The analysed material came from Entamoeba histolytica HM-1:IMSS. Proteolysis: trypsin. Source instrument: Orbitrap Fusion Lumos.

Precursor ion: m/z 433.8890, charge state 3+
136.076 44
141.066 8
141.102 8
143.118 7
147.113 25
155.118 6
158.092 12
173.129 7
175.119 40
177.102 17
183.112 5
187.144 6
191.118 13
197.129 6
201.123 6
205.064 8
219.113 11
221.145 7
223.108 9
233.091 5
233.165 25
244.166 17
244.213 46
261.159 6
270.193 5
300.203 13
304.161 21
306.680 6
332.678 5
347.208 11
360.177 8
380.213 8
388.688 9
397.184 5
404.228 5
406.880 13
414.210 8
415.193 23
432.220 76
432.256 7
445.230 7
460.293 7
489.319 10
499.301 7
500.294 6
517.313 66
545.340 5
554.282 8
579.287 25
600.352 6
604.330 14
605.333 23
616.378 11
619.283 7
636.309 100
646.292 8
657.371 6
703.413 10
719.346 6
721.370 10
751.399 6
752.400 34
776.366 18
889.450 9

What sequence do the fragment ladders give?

The precursor m/z of 433.8890 at charge 3+ translates to a neutral mass of 1298.645 Da.

The y series goes from the C-terminus, and its starting value is water plus a proton (19.018):
y1 175.119: +156.101 = R
y2 304.161: +129.042 = E
y3 432.220: +128.059 = Q
y4 579.287: +147.067 = F
y5 636.309: +57.022 = G
Remaining mass between the last y ion and MH+: 663.34 = an unread stretch

Take a proton (1.007) as the start and read the b series from the N-terminus:
b(n) 347.208: +346.201 = an unread stretch
b(n) 460.293: +113.085 = L/I
b(n) 517.313: +57.020 = G
b(n) 721.370: +204.057 = a gap (could be G + M(+15.99), in either order)

Across the two ladders, b 517.313 to the complement of y 636.309: 147.04 = M(+15.99)

These steps get as far as [gap 346.201]LGM[+15.9949]GFQER, leaving the gaps open. Any L could be I.

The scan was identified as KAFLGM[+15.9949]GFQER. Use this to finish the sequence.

Gap 346.201 -> KAF (346.200)
Calculated mass 1298.644 Da; observed 1298.645 Da.

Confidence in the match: 0.99
Ion assignments: y1-NH3 158.092 | y1 175.119 | b2-NH3 183.112 | int. AF-CO 191.118 | int. GM[+15.9949] 205.064 | int. AF 219.113 | int. FL-CO 233.165 | int. FL 261.159 | y2 304.161 | b6(2+) 332.678 | b3 347.208 | y3-H2O 414.210 | y3-NH3 415.193 | y3 432.220 | b4 460.293 | a5 489.319 | b5-H2O 499.301 | b5 517.313 | y4 579.287 | b6-CH4SO 600.352 | y5-NH3 619.283 | y5 636.309 | b7-CH4SO 657.371 | y6-CH4SO 719.346 | b7 721.370 | y7-CH4SO 776.366 | y8-CH4SO 889.450